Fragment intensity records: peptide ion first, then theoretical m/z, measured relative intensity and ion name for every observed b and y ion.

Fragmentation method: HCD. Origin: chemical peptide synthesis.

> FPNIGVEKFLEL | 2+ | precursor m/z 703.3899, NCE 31
132.10, 25 <y1> | 245.13, 65 <b2> | 261.14, 35 <y2> | 359.17, 100 <b3>
374.23, 14 <y3> | 443.25, 4 <b8++> | 472.26, 72 <b4> | 516.78, 11 <b9++>
521.30, 7 <y4> | 529.28, 14 <b5> | 573.32, 16 <b10++> | 628.35, 28 <b6>
629.86, 68 <y11++> | 637.84, 23 <b11++> | 649.39, 21 <y5> | 757.39, 21 <b7>
778.43, 25 <y6> | 877.50, 9 <y7> | 885.48, 16 <b8> | 934.52, 75 <y8>
1032.55, 16 <b9> | 1047.61, 14 <y9> | 1145.64, 26 <b10> | 1161.65, 25 <y10>
1258.70, 4 <y11> | 1274.68, 5 <b11>

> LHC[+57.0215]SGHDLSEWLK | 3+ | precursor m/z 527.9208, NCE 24
147.11, 32 <y1> | 251.15, 36 <b2> | 260.20, 100 <y2> | 346.65, 14 <b6++>
404.16, 23 <b7++> | 460.71, 9 <b8++> | 568.74, 9 <b10++> | 586.29, 9 <y10++>
666.31, 82 <y11++> | 734.84, 14 <y12++> | 775.43, 9 <y6> | 890.46, 9 <y7>

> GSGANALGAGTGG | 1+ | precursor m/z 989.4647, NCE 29
145.06, 2 <b2> | 202.08, 3 <b3> | 234.11, 10 <y3> | 273.12, 29 <b4>
291.13, 15 <y4> | 362.17, 10 <y5> | 387.16, 16 <b5> | 419.19, 55 <y6>
458.20, 64 <b6> | 532.27, 100 <y7> | 571.28, 84 <b7> | 603.31, 33 <y8>
628.30, 36 <b8> | 699.34, 84 <b9> | 717.35, 12 <y9> | 756.36, 24 <b10>
857.41, 29 <b11> | 914.43, 12 <b12>

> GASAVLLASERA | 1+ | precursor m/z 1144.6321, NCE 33
216.10, 6 <b3> | 246.16, 92 <y2> | 287.14, 32 <b4> | 375.20, 14 <y3>
386.20, 85 <b5> | 462.23, 14 <y4> | 499.29, 100 <b6> | 533.27, 23 <y5>
612.37, 48 <b7> | 646.35, 9 <y6> | 683.41, 60 <b8> | 759.44, 11 <y7>
770.44, 8 <b9> | 858.50, 8 <y8> | 899.48, 5 <b10> | 929.54, 9 <y9>
1016.57, 5 <y10> | 1055.58, 85 <b11>

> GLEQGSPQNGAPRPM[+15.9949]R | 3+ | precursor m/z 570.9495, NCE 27
171.11, 18 <b2> | 175.12, 2 <y1> | 300.16, 7 <b3> | 336.68, 2 <y5++>
400.71, 2 <y7++> | 428.21, 3 <b4> | 457.73, 5 <y8++> | 485.24, 1 <b5>
521.76, 2 <y9++> | 570.29, 100 <y10++> | 572.27, 2 <b6> | 613.81, 19 <y11++>
642.32, 98 <y12++> | 706.35, 47 <y13++> | 770.87, 29 <y14++>